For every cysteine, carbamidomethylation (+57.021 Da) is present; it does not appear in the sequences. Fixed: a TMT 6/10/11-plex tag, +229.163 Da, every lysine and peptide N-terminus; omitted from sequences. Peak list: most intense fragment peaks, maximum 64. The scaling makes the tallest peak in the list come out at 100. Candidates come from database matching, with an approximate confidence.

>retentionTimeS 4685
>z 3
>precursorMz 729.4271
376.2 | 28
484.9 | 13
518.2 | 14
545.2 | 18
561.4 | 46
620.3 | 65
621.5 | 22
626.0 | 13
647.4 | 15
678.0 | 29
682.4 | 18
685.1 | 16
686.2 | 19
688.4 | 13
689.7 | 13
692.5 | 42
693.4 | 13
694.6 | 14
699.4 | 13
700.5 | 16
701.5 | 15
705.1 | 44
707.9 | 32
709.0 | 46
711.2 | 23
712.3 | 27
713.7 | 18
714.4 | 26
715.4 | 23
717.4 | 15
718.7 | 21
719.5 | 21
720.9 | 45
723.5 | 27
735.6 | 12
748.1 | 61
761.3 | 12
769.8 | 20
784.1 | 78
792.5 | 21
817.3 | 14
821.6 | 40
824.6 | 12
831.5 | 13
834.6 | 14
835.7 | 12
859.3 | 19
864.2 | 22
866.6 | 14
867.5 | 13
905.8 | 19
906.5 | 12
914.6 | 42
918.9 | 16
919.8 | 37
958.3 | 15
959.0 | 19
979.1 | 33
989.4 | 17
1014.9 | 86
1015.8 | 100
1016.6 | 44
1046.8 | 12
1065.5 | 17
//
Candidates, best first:
* Q(+0.98)SVFPFESGKPFK: 0.99
Molecular formula: C96[13C]12H163N18[15N]3O26 | Calculated mass: 2185.2392 Da | Mass error: +9.3 ppm | Share of listed intensity explained: 31% | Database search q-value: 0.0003 | Order taken from the database: S2-V3, S8-K10, P11-F12
Assigned peaks: y1 = 376.2; b3 = 545.2; y6^2+ = 561.4; y3 = 620.3; y3 M+1 = 621.5; y7^2+ = 626.0; b4 = 692.5; b4 M+1 = 693.4; y8^2+ = 699.4; parent-H2O^3+ = 723.5; y9^2+ = 748.1; b10^2+ = 784.1; y10^2+ = 821.6; y12^2+ = 914.6; b7 = 1065.5

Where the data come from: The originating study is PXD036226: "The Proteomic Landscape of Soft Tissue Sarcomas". Organism of origin: Homo sapiens. Recorded for this sample: material: formalin-fixed paraffin-embedded tumour tissue; clinical group: soft tissue sarcoma; mixed: 10 sarcoma patient samples plus pooled reference; fraction: high-pH fraction 04. Digested with trypsin. Fragmentation: CID; instrument: Orbitrap Fusion Lumos. Low-resolution MS/MS; allow 0.5 m/z on fragment masses.